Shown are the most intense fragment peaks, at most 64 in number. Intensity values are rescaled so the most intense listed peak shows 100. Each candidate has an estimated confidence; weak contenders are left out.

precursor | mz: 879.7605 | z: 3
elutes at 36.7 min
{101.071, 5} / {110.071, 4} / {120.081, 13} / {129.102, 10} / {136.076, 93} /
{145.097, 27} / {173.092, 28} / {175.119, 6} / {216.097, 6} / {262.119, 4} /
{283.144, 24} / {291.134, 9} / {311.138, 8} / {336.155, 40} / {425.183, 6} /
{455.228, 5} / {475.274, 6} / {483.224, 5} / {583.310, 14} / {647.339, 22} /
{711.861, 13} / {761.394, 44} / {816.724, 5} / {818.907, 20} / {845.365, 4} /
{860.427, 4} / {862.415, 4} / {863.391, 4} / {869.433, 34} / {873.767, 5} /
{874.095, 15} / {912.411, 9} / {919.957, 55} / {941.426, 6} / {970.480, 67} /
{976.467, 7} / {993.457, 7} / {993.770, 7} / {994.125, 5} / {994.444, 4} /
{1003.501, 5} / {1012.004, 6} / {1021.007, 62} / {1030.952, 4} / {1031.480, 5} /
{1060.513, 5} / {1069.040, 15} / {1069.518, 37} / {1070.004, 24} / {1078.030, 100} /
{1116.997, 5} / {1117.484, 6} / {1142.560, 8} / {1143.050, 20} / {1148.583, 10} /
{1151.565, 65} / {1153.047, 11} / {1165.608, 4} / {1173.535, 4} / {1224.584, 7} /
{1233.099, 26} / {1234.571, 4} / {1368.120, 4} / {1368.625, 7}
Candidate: TAYFNTTTTDVEGAPGLFFESRGR (prob. 99%)
PTMs: none; Calculated monoisotopic mass: 2636.2507 Da; Error: +3.4 ppm; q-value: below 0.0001; Taxon: Akkermansia muciniphila
Ions assigned:
120.081	imm(F)
136.076	imm(Y)
145.097	a2
173.092	b2
175.119	y1
216.097	internal-NT
262.119	internal-FN
283.144	internal-YF-CO
311.138	internal-YF
336.155	b3
425.183	internal-YFN
455.228	a4
475.274	y4
483.224	b4
583.310	y10^2+
647.339	y12^2+
711.861	y13^2+
761.394	y14^2+
818.907	y15^2+
860.427	y16-H2O^2+
869.433	y16^2+
919.957	y17^2+
970.480	y18^2+
1012.004	y19-H2O^2+
1021.007	y19^2+
1069.518	y20-NH3^2+
1078.030	y20^2+
1142.560	y21-H2O^2+
1143.050	y21-NH3^2+
1148.583	y10-NH3
1151.565	y21^2+
1165.608	y10
1224.584	y22-NH3^2+
1233.099	y22^2+

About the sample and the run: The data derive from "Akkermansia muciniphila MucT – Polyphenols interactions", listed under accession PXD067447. Sample organism: Akkermansia muciniphila ATCC BAA-835. The protease used was trypsin. Instrument = Orbitrap Exploris 480; fragmentation = HCD.